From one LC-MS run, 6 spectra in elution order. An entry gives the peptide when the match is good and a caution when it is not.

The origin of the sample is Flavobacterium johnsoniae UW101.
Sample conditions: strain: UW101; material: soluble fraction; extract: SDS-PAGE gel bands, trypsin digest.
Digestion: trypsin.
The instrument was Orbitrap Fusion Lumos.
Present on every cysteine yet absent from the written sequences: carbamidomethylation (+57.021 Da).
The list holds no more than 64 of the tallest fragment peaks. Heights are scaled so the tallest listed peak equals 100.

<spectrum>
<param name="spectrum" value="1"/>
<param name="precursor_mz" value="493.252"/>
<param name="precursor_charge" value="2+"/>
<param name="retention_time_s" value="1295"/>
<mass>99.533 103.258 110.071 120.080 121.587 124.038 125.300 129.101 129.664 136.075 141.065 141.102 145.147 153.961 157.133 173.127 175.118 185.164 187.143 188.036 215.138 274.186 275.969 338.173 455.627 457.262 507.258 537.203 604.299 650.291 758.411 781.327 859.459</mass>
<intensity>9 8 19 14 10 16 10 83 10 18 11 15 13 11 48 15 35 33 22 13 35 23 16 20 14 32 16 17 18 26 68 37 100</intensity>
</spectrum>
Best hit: not identified

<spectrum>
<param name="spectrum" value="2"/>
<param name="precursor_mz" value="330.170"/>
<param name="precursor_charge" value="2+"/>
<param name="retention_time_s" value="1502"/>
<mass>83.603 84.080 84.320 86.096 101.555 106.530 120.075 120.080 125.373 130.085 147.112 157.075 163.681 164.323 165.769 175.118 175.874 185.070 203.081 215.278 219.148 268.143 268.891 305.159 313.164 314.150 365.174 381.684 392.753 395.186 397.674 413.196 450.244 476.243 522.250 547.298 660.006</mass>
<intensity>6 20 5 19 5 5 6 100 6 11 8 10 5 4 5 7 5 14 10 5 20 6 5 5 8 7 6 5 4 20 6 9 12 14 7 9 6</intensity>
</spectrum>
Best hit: no reliable match

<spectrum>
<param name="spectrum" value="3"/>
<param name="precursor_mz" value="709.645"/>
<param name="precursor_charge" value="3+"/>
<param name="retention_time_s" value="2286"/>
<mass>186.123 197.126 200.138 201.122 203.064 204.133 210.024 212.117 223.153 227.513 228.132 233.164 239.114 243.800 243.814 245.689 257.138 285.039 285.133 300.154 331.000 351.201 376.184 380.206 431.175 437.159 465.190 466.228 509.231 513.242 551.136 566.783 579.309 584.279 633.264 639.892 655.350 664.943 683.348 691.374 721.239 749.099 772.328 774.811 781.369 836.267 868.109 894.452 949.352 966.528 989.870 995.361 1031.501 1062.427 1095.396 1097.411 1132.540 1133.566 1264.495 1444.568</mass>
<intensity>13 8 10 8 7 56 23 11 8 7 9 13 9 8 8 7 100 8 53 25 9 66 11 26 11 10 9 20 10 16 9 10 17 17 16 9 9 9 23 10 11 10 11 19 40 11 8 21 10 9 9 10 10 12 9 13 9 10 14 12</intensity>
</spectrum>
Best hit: no confident match

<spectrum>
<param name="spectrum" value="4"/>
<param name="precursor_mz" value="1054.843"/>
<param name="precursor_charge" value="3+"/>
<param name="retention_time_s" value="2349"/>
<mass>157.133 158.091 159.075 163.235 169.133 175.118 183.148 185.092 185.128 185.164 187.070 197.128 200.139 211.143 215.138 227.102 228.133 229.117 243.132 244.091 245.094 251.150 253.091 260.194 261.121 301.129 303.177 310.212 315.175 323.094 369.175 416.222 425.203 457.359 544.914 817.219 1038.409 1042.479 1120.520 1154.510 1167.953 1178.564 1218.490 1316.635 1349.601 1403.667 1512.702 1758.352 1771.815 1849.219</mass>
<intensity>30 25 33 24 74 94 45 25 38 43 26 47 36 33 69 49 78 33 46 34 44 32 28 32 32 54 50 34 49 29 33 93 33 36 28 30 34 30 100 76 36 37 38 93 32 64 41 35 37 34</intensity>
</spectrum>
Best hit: none found

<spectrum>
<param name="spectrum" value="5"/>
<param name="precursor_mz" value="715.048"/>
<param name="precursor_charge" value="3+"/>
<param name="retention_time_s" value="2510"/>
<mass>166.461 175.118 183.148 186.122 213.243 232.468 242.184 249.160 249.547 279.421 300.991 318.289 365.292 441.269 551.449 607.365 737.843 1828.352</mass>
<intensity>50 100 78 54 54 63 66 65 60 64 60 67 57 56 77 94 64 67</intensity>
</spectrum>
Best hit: unassigned

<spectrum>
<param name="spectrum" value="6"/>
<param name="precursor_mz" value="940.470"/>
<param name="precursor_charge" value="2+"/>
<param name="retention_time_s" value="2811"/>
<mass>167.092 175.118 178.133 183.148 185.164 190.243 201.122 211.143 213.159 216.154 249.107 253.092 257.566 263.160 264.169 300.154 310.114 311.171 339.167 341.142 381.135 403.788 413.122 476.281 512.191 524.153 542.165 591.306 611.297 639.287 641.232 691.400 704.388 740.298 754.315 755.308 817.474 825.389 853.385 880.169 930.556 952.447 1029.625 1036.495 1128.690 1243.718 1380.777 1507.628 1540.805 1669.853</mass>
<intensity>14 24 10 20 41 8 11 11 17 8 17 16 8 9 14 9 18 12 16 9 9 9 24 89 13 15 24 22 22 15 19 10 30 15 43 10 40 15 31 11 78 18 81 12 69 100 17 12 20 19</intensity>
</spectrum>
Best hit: unidentified